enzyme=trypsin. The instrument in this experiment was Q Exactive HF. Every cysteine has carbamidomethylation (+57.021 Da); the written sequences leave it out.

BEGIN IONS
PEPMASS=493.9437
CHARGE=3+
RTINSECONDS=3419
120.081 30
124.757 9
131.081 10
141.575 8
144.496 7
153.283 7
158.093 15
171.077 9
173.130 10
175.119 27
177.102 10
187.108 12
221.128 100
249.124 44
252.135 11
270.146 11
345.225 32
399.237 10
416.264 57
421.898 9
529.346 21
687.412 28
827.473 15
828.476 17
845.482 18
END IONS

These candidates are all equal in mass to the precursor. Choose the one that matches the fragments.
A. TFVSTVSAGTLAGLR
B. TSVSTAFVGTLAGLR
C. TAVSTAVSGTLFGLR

Answer: A
Matching b and y ions: 7 for A, 5 for B and 2 for C.

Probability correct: 0.99
Ion assignments: 120.081: imm. F, 158.093: y1-NH3, 175.119: y1, 187.108: int VS, 221.128: a2, 249.124: b2, 345.225: y3, 399.237: y4-NH3, 416.264: y4, 529.346: y5, 687.412: y7, 827.473: y9-H2O, 845.482: y9